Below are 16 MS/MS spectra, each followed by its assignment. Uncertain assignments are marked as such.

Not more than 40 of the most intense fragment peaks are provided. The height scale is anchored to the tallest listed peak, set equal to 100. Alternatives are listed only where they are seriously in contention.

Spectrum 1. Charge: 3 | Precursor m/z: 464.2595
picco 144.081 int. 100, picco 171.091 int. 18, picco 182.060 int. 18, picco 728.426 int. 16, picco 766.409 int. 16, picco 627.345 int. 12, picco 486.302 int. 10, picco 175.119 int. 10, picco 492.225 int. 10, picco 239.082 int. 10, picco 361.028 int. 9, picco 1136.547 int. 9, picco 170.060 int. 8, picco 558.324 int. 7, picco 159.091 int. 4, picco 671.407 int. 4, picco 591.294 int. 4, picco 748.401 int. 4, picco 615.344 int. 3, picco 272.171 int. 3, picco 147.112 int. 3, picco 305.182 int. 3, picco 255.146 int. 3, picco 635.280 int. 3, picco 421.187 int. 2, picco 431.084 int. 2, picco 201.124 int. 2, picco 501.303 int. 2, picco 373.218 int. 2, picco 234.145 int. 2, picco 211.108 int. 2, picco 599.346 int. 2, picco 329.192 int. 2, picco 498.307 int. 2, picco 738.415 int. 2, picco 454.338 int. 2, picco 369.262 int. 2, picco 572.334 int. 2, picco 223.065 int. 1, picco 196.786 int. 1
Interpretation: RVLEEFELTPR at M+2, 90%
Theoretical neutral mass: 1387.7460 Da
Cleavages seen: 8 of 10
Species: Caenorhabditis elegans
Precursor neutral mass: 1389.757 Da (M+2 peak)
Order not fixed by the main ion series: R1-L3
Matched peaks: 175.119 = y1 | 255.146 = y2-NH3 | 272.171 = y2 | 369.262 = b3 | 373.218 = y3 | 486.302 = y4 | 498.307 = b4 | 599.346 = a5 | 615.344 = y5 | 627.345 = b5

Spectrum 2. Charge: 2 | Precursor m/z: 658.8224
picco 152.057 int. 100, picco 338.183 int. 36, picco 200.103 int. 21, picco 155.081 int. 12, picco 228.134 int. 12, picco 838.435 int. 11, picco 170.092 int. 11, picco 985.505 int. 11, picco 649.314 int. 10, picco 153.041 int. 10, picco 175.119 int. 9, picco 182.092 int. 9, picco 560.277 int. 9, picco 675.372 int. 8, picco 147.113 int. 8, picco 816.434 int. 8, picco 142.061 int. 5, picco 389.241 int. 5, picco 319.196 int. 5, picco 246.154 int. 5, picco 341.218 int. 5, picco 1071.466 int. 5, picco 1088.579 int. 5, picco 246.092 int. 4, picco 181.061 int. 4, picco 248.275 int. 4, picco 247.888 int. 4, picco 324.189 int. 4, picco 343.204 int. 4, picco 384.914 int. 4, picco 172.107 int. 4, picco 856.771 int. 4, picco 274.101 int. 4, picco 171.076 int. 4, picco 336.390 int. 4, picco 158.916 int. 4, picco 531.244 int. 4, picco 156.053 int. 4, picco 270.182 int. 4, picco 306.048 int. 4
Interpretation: QAMFYQEVATK at M+1, 99%
Theoretical neutral mass: 1314.6278 Da
Cleavages seen: 6 of 10
Species: Caenorhabditis elegans
Precursor neutral mass: 1315.630 Da (M+1 peak)
Order not fixed by the main ion series: Q1-A2, Q6-V8, A9-T10
Matched peaks: 147.113 = y1 | 172.107 = a2 | 182.092 = b2-H2O | 200.103 = b2 | 319.196 = y3 | 338.183 = y6++ | 649.314 = precursor-H2O++ | 675.372 = y6 | 838.435 = y7 | 985.505 = y8

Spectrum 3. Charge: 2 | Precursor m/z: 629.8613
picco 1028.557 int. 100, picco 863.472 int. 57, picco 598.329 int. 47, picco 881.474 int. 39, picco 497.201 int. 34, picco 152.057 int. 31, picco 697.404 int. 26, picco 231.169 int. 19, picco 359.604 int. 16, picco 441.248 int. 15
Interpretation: RQVVDVPSFIV, 90%
Theoretical neutral mass: 1257.7081 Da
Cleavages seen: 4 of 10
Species: Caenorhabditis elegans
Precursor neutral mass: 1257.708 Da
Cleavage: one end was not made by the enzyme
Order not fixed by the main ion series: R1-D5, P7-S8, I10-V11
Matched peaks: 231.169 = y2 | 441.248 = b8++ | 598.329 = b5 | 697.404 = b6 | 863.472 = b8-H2O | 881.474 = b8 | 1028.557 = b9

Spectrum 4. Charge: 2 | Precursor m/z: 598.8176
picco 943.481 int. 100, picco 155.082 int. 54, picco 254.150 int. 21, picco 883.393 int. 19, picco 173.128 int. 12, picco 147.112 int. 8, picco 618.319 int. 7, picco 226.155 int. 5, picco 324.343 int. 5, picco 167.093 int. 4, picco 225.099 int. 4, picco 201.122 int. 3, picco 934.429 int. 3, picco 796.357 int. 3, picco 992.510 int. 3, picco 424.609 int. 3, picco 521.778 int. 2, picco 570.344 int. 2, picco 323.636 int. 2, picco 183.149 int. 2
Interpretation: PGVPLDEREGK, 75%
Precursor neutral mass: 1195.621 Da
Matched peaks: 147.112 = y1 | 155.082 = b2 | 226.155 = a3 | 254.150 = b3 | 521.778 = y9++ | 618.319 = y5 | 943.481 = y8

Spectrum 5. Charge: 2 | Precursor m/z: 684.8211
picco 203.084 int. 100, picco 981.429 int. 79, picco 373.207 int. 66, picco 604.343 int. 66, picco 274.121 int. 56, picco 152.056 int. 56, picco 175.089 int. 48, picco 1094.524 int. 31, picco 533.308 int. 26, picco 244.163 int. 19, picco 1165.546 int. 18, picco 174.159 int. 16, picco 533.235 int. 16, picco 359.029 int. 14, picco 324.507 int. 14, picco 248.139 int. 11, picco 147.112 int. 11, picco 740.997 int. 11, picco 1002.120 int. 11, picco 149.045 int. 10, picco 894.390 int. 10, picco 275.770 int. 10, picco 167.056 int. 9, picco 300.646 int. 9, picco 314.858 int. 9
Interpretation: AMALSFDVC[Carbamidomethyl]PEK at M+1, 99%
Theoretical neutral mass: 1366.6261 Da
Cleavages seen: 7 of 11
Species: Caenorhabditis elegans
Precursor neutral mass: 1367.628 Da (M+1 peak)
Order not fixed by the main ion series: A1-M2, F6-V8, P10-E11
Matched peaks: 147.112 = y1 | 175.089 = a2 | 203.084 = b2 | 274.121 = b3 | 373.207 = y3 | 533.235 = y4 | 894.390 = y7 | 981.429 = y8 | 1094.524 = y9 | 1165.546 = y10

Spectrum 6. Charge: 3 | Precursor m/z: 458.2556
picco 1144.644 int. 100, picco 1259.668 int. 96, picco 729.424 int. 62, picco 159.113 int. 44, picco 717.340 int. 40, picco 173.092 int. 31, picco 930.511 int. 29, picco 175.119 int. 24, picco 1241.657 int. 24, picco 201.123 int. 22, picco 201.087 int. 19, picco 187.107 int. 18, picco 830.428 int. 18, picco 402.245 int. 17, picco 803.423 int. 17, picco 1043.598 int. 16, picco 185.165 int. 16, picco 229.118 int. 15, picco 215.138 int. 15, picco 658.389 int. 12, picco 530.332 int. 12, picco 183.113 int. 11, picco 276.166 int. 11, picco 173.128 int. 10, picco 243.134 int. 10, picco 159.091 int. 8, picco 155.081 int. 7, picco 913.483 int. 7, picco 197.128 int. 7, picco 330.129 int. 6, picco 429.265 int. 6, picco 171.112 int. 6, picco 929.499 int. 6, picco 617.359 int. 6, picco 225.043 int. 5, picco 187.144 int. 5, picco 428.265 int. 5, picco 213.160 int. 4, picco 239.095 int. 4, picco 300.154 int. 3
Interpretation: LDTLSIRGN[Deamidated]NIR, 95%
Theoretical neutral mass: 1371.7470 Da
Cleavages seen: 6 of 11
Species: Caenorhabditis elegans
Precursor neutral mass: 1371.745 Da
Order not fixed by the main ion series: S5-N9, N10-I11
Matched peaks: 175.119 = y1 | 187.144 = int. TL-CO | 197.128 = int. TL-H2O | 201.123 = a2 | 215.138 = int. TL | 229.118 = b2 | 402.245 = y3 | 913.483 = y8-NH3 | 930.511 = y8 | 1043.598 = y9 | 1144.644 = y10 | 1241.657 = y11-H2O | 1259.668 = y11

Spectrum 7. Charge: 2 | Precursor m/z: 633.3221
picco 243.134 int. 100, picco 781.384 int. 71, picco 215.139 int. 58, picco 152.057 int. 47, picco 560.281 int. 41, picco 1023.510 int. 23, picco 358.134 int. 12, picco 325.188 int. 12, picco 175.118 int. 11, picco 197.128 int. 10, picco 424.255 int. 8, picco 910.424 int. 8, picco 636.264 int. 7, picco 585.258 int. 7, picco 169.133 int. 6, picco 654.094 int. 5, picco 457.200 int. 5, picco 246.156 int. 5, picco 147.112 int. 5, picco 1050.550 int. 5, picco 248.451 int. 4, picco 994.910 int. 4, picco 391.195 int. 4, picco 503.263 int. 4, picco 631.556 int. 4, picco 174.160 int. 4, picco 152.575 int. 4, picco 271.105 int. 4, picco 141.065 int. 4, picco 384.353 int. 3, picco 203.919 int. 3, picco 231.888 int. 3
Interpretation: LEIEPVQVSHD, 99%
Theoretical neutral mass: 1264.6299 Da
Cleavages seen: 7 of 10
Species: Caenorhabditis elegans
Precursor neutral mass: 1264.630 Da
Cleavage: one end was not made by the enzyme
Order not fixed by the main ion series: L1-E2, P5-V6, H10-D11
Matched peaks: 169.133 = int. PV-CO | 197.128 = int. PV | 215.139 = a2 | 243.134 = b2 | 271.105 = y2 | 325.188 = int. PVQ | 358.134 = y3 | 391.195 = y7++ | 424.255 = int. PVQV | 457.200 = y4 | 585.258 = y5 | 781.384 = y7 | 910.424 = y8 | 1023.510 = y9

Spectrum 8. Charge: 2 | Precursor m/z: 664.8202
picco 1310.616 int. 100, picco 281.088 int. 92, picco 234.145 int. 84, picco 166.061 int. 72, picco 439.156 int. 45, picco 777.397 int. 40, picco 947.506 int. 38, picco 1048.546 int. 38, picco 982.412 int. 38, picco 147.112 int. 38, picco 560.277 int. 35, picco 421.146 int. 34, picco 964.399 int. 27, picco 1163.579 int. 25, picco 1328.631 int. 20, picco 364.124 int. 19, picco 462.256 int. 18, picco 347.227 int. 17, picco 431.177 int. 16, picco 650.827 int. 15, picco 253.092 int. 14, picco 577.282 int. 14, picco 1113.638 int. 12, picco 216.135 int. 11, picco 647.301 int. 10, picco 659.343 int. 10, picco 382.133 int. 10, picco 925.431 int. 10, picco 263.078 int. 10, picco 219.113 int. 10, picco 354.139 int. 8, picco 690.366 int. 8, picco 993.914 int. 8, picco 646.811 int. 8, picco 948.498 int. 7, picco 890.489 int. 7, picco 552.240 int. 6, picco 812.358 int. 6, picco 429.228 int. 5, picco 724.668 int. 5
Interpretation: [Formyl]-HDTGLSLDDISK, 90%
Theoretical neutral mass: 1327.6256 Da
Cleavages seen: 11 of 11
Species: Caenorhabditis elegans
Precursor neutral mass: 1327.626 Da
Order not fixed by the main ion series: none
Matched peaks: 147.112 = y1 | 166.061 = b1 | 216.135 = y2-H2O | 234.145 = y2 | 253.092 = a2 | 263.078 = b2-H2O | 281.088 = b2 | 347.227 = y3 | 354.139 = a3 | 364.124 = b3-H2O | 382.133 = b3 | 421.146 = b4-H2O | 431.177 = int. SLDD | 439.156 = b4 | 462.256 = y4 | 552.240 = b5 | 577.282 = y5 | 690.366 = y6 | 777.397 = y7 | 890.489 = y8 | 947.506 = y9 | 964.399 = b9-H2O | 982.412 = b9 | 1048.546 = y10 | 1163.579 = y11 | 1328.631 = precursor

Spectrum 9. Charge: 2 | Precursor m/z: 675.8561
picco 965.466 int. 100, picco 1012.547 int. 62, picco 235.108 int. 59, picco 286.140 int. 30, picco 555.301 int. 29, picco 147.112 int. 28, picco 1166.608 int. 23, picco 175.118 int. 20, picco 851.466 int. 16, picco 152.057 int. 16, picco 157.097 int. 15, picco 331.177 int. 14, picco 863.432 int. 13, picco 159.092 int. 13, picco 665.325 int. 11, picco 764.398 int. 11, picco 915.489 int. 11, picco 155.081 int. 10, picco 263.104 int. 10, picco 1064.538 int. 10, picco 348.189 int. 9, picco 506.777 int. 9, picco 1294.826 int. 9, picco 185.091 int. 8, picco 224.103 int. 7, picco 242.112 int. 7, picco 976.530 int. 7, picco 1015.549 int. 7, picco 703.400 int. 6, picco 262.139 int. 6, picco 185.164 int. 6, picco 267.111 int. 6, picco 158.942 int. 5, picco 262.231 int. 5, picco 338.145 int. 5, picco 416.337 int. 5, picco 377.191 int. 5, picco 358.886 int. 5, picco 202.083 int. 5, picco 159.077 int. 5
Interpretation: PSGPPPALSWVDK, 99%
Theoretical neutral mass: 1349.6980 Da
Cleavages seen: 6 of 12
Species: Caenorhabditis elegans
Precursor neutral mass: 1349.698 Da
Order not fixed by the main ion series: P1-S2, P6-V11
Matched peaks: 147.112 = y1 | 157.097 = a2 | 159.092 = W immonium | 185.091 = b2 | 224.103 = b3-H2O | 242.112 = b3 | 262.139 = y2 | 506.777 = y9++ | 555.301 = y10++ | 915.489 = y8 | 1012.547 = y9 | 1166.608 = y11

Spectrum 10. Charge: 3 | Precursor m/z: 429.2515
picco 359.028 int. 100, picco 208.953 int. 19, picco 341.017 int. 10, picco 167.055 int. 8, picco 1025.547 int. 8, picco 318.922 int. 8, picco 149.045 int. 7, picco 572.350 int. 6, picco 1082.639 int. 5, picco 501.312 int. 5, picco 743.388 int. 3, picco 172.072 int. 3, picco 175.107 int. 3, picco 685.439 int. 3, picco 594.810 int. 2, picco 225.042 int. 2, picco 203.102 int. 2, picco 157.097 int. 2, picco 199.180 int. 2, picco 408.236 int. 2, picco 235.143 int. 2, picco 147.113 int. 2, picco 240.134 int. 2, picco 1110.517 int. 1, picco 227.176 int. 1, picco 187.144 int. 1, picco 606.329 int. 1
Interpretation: TTLLLHSMLQK at M+1, 70%
Precursor neutral mass: 1284.733 Da (M+1 peak)
Matched peaks: 147.113 = y1 | 175.107 = a2 | 203.102 = b2 | 606.329 = y5 | 743.388 = y6 | 1082.639 = y9

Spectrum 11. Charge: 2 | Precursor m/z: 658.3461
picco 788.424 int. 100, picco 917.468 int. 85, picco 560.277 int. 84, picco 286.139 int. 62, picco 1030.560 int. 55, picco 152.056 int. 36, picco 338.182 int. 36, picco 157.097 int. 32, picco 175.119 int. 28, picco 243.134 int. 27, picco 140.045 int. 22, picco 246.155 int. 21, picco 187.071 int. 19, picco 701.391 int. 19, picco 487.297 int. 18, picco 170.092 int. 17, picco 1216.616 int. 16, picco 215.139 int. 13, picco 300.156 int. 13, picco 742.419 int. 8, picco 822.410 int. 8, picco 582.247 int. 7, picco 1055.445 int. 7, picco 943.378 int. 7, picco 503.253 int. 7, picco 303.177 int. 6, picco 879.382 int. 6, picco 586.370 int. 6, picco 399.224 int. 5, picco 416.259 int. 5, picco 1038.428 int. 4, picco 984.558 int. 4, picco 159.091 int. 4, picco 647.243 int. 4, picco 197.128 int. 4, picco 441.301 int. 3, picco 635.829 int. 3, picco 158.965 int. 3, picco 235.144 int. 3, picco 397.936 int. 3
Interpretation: VGELESS[Formyl]VALQR, 90%
Theoretical neutral mass: 1314.6779 Da
Cleavages seen: 11 of 11
Species: Caenorhabditis elegans
Precursor neutral mass: 1314.678 Da
Order not fixed by the main ion series: none
Matched peaks: 157.097 = b2 | 175.119 = y1 | 187.071 = int. GE | 215.139 = int. EL-CO | 243.134 = int. EL | 286.139 = b3 | 300.156 = int. GEL | 303.177 = y2 | 399.224 = b4 | 416.259 = y3 | 487.297 = y4 | 586.370 = y5 | 701.391 = y6 | 788.424 = y7 | 917.468 = y8 | 1030.560 = y9 | 1216.616 = y11

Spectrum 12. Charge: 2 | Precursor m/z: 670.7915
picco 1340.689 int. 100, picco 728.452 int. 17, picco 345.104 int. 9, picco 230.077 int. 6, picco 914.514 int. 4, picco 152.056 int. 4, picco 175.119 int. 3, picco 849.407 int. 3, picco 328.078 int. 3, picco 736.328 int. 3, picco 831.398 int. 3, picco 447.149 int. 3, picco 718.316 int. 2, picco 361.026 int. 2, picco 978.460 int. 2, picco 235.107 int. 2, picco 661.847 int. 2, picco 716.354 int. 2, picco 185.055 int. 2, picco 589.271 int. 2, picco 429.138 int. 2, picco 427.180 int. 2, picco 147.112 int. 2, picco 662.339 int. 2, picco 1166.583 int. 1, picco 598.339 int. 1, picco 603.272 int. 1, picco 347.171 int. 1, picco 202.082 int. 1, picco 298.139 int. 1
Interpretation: DNDFLEQNW[Dioxidation]K, 90%
Theoretical neutral mass: 1339.5681 Da
Cleavages seen: 5 of 9
Species: Caenorhabditis elegans
Precursor neutral mass: 1339.568 Da
Order not fixed by the main ion series: D1-N2, E6-W9
Matched peaks: 147.112 = y1 | 202.082 = a2 | 230.077 = b2 | 328.078 = b3-NH3 | 345.104 = b3 | 347.171 = y2-H2O | 589.271 = y4-H2O | 718.316 = y5-H2O | 736.328 = y5 | 831.398 = y6-H2O | 849.407 = y6 | 978.460 = y7-H2O

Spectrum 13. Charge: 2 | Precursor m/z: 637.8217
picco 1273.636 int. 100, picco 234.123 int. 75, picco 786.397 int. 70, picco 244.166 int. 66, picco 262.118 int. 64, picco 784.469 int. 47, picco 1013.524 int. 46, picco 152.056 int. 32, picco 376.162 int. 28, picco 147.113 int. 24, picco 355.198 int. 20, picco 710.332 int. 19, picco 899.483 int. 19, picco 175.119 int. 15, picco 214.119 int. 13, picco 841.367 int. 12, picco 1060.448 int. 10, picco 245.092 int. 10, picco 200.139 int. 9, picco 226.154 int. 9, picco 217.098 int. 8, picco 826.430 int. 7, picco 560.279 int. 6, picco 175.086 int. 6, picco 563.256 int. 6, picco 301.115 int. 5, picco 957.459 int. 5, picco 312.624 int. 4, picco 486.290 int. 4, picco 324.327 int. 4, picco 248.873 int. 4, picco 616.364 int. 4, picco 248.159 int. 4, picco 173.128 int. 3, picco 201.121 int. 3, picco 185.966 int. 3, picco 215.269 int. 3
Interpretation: NFNIGQDIQ[Deamidated]PK, 95%
Theoretical neutral mass: 1273.6303 Da
Cleavages seen: 6 of 10
Species: Caenorhabditis elegans
Precursor neutral mass: 1273.629 Da
Order not fixed by the main ion series: N1-F2, G5-D7, I8-Q9
Matched peaks: 147.113 = y1 | 226.154 = y2-H2O | 234.123 = a2 | 244.166 = y2 | 245.092 = b2-NH3 | 262.118 = b2 | 301.115 = int. GQD | 355.198 = y3-H2O | 376.162 = b3 | 486.290 = y4 | 786.397 = y7 | 899.483 = y8 | 1013.524 = y9

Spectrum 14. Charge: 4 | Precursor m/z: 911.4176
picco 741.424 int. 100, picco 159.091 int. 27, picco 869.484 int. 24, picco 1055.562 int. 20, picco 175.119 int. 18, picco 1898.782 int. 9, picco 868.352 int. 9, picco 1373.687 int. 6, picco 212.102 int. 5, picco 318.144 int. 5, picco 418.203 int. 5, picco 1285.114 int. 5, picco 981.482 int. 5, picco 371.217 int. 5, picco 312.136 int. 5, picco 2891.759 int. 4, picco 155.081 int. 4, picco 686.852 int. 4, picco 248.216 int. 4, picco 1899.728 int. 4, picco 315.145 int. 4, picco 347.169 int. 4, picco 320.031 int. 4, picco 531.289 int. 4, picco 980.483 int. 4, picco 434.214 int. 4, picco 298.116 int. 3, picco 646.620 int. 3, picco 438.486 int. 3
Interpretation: YGGRPSYGGGGYGN[Deamidated]GGGYGYPAFGPGYWQPLIQDR, 90%
Theoretical neutral mass: 3641.6389 Da
Cleavages seen: 10 of 34
Species: Caenorhabditis elegans
Precursor neutral mass: 3641.641 Da
Order not fixed by the main ion series: Y1-R4, P5-G19, P21-G24, P25-Y27, P30-L31, Q33-D34
Matched peaks: 155.081 = int. GP | 159.091 = W immonium | 175.119 = y1 | 212.102 = int. GPG | 315.145 = int. WQ | 318.144 = int. GYP | 371.217 = y6++ | 418.203 = y3 | 434.214 = b4 | 531.289 = y4 | 686.852 = y11++ | 741.424 = y6 | 868.352 = b19++ | 869.484 = y7 | 1055.562 = y8 | 1898.782 = b20

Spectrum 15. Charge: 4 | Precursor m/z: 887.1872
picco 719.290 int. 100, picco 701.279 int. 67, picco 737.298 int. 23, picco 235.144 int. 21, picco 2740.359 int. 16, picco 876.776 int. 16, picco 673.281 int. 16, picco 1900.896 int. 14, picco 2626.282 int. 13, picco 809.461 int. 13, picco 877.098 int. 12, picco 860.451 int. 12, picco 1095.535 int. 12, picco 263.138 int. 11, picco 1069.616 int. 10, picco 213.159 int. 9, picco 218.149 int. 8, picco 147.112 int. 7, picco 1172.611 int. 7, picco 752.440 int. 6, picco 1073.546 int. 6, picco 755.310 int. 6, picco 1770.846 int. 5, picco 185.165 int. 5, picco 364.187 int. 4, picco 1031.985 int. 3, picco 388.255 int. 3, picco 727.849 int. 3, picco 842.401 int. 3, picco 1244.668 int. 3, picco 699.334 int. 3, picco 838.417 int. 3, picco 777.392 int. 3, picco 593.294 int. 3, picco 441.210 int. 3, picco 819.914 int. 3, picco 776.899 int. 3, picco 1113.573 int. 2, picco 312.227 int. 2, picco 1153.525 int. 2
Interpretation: VYTSNNQLGGPEVMFRN[Deamidated]GVTHAVVDNDLEGIAK, 75%; VYTSNN[Deamidated]QLGGPEVMFRNGVTHAVVDNDLEGIAK, 5%; VYTSN[Deamidated]NQLGGPEVMFRNGVTHAVVDNDLEGIAK, 5%
Species: Caenorhabditis elegans
Precursor neutral mass: 3544.720 Da
Matched peaks under the best match: 147.112 = y1 | 218.149 = y2 | 235.144 = a2 | 263.138 = b2 | 364.187 = b3 | 388.255 = y4 | 1073.546 = y10 | 1172.611 = y11 | 2626.282 = y25

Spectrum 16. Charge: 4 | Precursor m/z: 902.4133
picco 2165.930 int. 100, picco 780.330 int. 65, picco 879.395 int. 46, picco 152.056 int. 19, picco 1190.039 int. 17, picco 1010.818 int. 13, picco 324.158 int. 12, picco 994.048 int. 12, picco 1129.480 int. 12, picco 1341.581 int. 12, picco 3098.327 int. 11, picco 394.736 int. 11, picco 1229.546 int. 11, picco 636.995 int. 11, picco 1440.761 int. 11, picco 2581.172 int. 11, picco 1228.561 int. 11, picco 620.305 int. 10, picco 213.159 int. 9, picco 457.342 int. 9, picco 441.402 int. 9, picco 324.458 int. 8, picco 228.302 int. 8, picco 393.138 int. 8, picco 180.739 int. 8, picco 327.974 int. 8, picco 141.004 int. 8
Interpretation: GGYDQGPPEEVVLVGVFSHQC[Carbamidomethyl]QDDIVC[Carbamidomethyl]NNTSGK at M+1, 60%
Precursor neutral mass: 3605.624 Da (M+1 peak)
Matched peaks: 213.159 = int. VL | 324.158 = int. PPE | 393.138 = b4 | 620.305 = y6 | 780.330 = y7 | 879.395 = y8 | 1129.480 = b11 | 1228.561 = b12 | 2165.930 = y19

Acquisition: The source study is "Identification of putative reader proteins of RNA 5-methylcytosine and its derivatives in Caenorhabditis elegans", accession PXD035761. The sample was taken from Caenorhabditis elegans. Protease: trypsin. The peptides were measured on Q Exactive. These are deconvoluted peaks, so an ion of higher charge, the precursor included, can appear at its 1+ m/z.